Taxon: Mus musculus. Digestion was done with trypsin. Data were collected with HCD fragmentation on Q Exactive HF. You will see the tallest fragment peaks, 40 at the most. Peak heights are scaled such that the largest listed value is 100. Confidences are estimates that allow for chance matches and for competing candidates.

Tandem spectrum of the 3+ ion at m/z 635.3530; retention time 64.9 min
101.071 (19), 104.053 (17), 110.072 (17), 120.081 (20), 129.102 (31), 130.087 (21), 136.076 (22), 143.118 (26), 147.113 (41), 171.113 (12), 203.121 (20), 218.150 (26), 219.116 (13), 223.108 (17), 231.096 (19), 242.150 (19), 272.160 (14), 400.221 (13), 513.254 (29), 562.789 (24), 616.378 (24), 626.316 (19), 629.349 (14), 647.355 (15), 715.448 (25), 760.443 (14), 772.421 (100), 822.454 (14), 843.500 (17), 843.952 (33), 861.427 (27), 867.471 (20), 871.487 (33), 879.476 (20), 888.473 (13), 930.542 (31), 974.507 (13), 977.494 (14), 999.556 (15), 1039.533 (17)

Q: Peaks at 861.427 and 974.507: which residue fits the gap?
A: The spacing of 113.080 matches leucine or isoleucine (L/I), whose residue mass is 113.084.

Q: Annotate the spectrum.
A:
147.113,y1 +K
218.150,y2 +A
616.378,y5 +LRE
715.448,y6 +V
843.500,y7 +Q
930.542,y8 +S
867.471,y15²⁺
171.113,b2 +GL
861.427,b8
974.507,b9 +L
843.952,b15²⁺
879.476,b16²⁺ +A
129.102,y1-H2O
130.087,y1-NH3
143.118,a2
629.349,parent-H2O³⁺
101.071,imm Q
104.053,imm M

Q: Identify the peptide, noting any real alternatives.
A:
#1 GLMNRTSTLSQVLREAK | confident

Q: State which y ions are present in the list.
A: y1, y2, y5, y6, y7, y8 and y15.

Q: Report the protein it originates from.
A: Protein FAM114A2 (Fam114a2, Q8VE88), residues 196 to 212.